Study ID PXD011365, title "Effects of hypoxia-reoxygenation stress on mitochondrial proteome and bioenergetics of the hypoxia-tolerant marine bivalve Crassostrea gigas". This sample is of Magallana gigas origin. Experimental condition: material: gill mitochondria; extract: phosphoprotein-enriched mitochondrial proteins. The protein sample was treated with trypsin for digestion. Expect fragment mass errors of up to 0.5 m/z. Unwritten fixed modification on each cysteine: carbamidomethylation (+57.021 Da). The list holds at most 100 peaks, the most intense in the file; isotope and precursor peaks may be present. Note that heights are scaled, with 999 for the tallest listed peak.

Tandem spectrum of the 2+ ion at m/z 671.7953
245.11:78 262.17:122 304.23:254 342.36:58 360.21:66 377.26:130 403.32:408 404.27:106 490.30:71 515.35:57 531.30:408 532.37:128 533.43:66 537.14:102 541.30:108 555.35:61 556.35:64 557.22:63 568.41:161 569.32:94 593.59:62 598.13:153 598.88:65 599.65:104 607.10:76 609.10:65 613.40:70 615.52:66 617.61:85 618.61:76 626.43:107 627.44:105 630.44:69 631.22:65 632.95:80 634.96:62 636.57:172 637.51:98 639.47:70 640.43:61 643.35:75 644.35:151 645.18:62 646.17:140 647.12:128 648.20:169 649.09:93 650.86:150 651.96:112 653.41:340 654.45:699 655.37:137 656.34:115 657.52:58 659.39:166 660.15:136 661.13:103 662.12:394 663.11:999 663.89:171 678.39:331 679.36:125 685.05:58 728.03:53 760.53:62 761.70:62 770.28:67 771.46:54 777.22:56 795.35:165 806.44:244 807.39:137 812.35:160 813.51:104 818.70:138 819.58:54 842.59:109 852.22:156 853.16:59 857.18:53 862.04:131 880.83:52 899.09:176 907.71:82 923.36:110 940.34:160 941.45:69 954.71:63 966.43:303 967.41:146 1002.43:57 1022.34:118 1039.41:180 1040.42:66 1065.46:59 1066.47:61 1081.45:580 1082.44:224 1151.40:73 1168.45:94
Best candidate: FNDCQFQVER
Confidence in the match: very high, 99%
Mods: only the fixed ones; Molecular formula: C57H83N17O19S; Calculated monoisotopic mass: 1341.5772 Da; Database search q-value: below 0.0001; Measured neutral mass: 1341.576 Da; Order taken from the database: F1-N2
Annotated peaks:
| m/z | ion |
|---|---|
| 304.23 | y2 |
| 403.32 | y3 |
| 531.30 | y4 |
| 678.39 | y5 |
| 806.44 | y6 |
| 966.43 | y7 |
| 1081.45 | y8 |
| 541.30 | y8^2 |
| 262.17 | b2 |
| 377.26 | b3 |
| 537.14 | b4 |
| 812.35 | b6 |
| 940.34 | b7 |
| 1039.41 | b8 |
| 1168.45 | b9 |
| 245.11 | b2-NH3 |
| 360.21 | b3-NH3 |
| 648.20 | b5-NH3 |
| 795.35 | b6-NH3 |
| 923.36 | b7-NH3 |
| 1022.34 | b8-NH3 |
| 1151.40 | b9-NH3 |
| 663.11 | parent-H2O^2 |
| 404.27 | y3 isotope |
| 532.37 | y4 isotope |
| 649.09 | b5-NH3 isotope |
| 679.36 | y5 isotope |
| 807.39 | y6 isotope |
| 813.51 | b6 isotope |
| 941.45 | b7 isotope |
| 967.41 | y7 isotope |
| 1040.42 | b8 isotope |
| 1082.44 | y8 isotope |